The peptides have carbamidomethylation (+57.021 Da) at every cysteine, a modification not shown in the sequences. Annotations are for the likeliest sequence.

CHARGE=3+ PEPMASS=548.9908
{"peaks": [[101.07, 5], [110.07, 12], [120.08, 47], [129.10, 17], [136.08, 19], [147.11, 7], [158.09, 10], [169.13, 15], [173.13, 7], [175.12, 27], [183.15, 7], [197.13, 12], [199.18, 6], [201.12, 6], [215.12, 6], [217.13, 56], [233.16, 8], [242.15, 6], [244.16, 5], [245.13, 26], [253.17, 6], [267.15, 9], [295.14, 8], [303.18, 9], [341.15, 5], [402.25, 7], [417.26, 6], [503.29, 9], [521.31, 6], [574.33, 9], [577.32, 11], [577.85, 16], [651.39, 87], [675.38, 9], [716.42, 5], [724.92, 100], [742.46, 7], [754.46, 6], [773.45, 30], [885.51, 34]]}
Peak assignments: 120.08 Imm-F, 158.09 y1-NH3, 169.13 a2, 173.13 internal TV-CO, 175.12 y1, 197.13 b2, 201.12 internal TV, 215.12 y2-NH3, 217.13 internal PF-CO, 245.13 internal PF, 267.15 internal FF-CO, 295.14 internal FF, 303.18 y3, 402.25 y4, 417.26 internal FIR, 503.29 y5, 521.31 y10(2+), 574.33 y6, 577.85 y11(2+), 651.39 y12(2+), 675.38 y7, 716.42 y13-NH3(2+), 724.92 y13(2+), 773.45 y14(2+), 885.51 y9
Best candidate: VPFFIRPITATVAGR
Confidence: high
Close rivals: -
Elemental formula: C78H125N21O18
Bonds covered: 12 of 14
Organism: Neurospora crassa

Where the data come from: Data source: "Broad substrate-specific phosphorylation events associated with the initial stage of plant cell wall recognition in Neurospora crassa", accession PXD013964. The analysed material came from Neurospora crassa. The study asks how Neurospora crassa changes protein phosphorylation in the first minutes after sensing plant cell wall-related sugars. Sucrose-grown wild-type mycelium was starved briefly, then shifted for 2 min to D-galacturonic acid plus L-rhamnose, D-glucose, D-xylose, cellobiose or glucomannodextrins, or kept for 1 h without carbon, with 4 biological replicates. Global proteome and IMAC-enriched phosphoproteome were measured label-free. The protease here was trypsin. Measurements were performed with Q Exactive as the instrument.